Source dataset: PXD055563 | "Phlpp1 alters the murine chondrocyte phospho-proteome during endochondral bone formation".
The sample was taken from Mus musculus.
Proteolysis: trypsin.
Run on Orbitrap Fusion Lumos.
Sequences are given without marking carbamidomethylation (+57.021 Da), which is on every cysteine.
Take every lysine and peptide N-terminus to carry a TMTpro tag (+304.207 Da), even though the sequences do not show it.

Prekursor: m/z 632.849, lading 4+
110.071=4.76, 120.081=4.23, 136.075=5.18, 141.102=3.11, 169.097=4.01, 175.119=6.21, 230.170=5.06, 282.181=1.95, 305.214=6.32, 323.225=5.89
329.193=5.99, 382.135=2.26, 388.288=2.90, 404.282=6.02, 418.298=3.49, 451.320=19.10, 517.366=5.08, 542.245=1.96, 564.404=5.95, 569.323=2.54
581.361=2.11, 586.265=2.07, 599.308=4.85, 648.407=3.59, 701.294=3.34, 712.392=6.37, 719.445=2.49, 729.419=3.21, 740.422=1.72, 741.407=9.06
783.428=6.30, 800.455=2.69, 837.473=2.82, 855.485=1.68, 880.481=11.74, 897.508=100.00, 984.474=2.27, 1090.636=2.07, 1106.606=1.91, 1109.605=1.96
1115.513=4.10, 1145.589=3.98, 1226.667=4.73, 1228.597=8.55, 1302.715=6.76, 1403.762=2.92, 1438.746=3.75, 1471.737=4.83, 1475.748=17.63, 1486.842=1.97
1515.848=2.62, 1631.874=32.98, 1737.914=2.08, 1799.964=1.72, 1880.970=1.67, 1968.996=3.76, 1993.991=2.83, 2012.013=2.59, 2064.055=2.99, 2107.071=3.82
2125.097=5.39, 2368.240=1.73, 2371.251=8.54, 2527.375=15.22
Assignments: 141.102: internal PA-CO, 169.097: internal PA, 175.119: y1, 282.181: internal PAL, 305.214: tag ion, 329.193: y3, 404.282: b1, 517.366: b2, 542.245: internal PDTLD, 569.323: internal PALMR, 599.308: y5-NH3, 648.407: b3, 712.392: y6-NH3, 719.445: b4, 729.419: y6, 783.428: y7-NH3, 800.455: y7, 880.481: y8-NH3, 897.508: y8, 1090.636: b7, 1226.667: y11, 1302.715: b9, 1403.762: b10, 1438.746: y13, 1631.874: b12, 1799.964: b14, 1880.970: y17, 1993.991: y18-H2O, 2012.013: y18, 2107.071: y19-H2O, 2125.097: y19
Top hit: VLMATNRPDTLDPALMRPGR (99%)
Elemental formula: C102[13C]7H187N31[15N]2O31S2
Explained intensity: 61%
Bonds covered: 12 of 19
Protein's organism: Mus musculus
Neutral mass: 2527.367 Da